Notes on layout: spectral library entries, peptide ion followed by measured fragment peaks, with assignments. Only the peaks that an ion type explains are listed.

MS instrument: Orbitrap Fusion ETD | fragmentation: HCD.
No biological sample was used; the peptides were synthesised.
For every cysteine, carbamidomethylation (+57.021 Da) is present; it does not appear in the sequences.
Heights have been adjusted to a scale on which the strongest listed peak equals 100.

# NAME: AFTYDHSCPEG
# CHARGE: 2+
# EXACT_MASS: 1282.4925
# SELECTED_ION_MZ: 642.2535
#mass/charge, int, annotation
102.055, 6, E immonium
110.071, 23, H immonium
120.081, 65, F immonium
136.075, 24, Y immonium
187.071, 6, y2-18
191.118, 100, a2
199.108, 16, internal-PE-28
205.082, 5, y2
219.112, 39, b2
227.102, 48, internal-PE
284.124, 23, y3-18
302.134, 77, y3
320.161, 10, b3
462.165, 6, y4
517.206, 7, internal-TYDH
954.381, 8, a8
964.359, 50, y8
982.373, 44, b8
983.392, 6, b8 iso1
1065.395, 53, y9
Reliability: 99%

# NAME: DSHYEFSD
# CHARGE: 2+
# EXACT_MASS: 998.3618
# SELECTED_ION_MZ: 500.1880
#mass/charge, int, annotation
102.055, 9, E immonium
110.071, 75, H immonium
116.034, 7, y1-18
120.081, 96, F immonium
134.045, 90, y1
136.075, 39, Y immonium
203.066, 15, b2
221.076, 80, y2
322.115, 16, b3-18
340.124, 53, b3
433.667, 7, b7^2
491.182, 8, precursor-18^2
503.187, 33, b4
632.228, 100, b5
779.297, 53, b6
848.322, 14, b7-18
Reliability: 99%